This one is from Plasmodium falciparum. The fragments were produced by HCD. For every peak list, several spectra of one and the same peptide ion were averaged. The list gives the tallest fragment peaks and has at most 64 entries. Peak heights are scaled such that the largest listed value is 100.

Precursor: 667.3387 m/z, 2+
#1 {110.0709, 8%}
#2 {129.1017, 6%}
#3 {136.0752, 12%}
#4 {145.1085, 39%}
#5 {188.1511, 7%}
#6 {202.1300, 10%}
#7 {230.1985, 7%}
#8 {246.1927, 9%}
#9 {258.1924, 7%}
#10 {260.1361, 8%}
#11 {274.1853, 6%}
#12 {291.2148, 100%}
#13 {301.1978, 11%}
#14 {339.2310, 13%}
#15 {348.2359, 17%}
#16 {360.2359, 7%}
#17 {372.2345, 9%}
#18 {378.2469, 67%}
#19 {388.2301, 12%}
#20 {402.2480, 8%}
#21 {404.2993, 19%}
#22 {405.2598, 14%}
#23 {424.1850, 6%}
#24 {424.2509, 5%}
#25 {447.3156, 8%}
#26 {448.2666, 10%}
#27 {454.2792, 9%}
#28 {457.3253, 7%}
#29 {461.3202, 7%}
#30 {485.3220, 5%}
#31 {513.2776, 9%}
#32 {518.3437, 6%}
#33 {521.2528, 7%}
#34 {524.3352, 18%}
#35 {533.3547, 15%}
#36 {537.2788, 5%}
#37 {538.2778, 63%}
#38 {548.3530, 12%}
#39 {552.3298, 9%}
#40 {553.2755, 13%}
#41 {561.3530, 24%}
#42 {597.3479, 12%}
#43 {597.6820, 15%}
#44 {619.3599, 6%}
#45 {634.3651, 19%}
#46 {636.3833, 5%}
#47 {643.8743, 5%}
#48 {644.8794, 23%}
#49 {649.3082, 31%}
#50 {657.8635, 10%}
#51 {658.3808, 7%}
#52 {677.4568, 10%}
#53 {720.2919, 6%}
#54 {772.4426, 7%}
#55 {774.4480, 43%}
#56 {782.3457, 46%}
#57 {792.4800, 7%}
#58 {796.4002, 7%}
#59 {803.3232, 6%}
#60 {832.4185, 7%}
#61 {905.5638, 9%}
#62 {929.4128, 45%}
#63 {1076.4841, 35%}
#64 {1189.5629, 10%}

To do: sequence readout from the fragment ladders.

Precursor neutral mass is 1332.663 Da (m/z 667.3387, charge state 2+).

y ladder from the C-terminus, baseline water + proton = 19.018:
y1 291.2148: +272.1970 = K(+144.10)
y2 378.2469: +87.0321 = S
y(n) 538.2778: +160.0309 = a gap that fits C + G (order open)
y(n) 782.3457: +244.0679 = a gap that fits D + E (order open)
y(n) 929.4128: +147.0671 = F
y(n) 1076.4841: +147.0713 = F
From the last y ion up to MH+: 257.19 = L/I with the terminal +144.10

From the N-terminus, the b series, with one proton (1.007) as its origin:
b1 258.1924: +257.1851 = L/I with the terminal +144.10
b2 405.2598: +147.0674 = F
b3 552.3298: +147.0700 = F
b5 796.4002: +244.0704 = a gap that fits D + E, or M(+15.99) + P (order open)
Last b ion to MH+ minus water: 519.26 = residues not identified by this step

Putting the steps together: (itraq4)-LFF{244.0704}{160.0309}SK(itraq4). This is not a full sequence. Leu and Ile weigh the same, so both are written L.

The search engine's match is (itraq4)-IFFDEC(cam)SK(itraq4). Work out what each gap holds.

The gap of 244.0704 is DE, calculated 244.070.
The gap of 160.0309 is C(cam), calculated 160.031.
Whole peptide: calculated 1332.663 Da, measured 1332.663.

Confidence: 0.99
What each peak is:
145.1085,whole tag
230.1985,a1
258.1924,b1
274.1853,y1-NH3
291.2148,y1
360.2359,y2-H2O
378.2469,y2
405.2598,b2
521.2528,y3-NH3
524.3352,a3
538.2778,y3
552.3298,b3
649.3082,y4-H2O
782.3457,y5
796.4002,b5
929.4128,y6
1076.4841,y7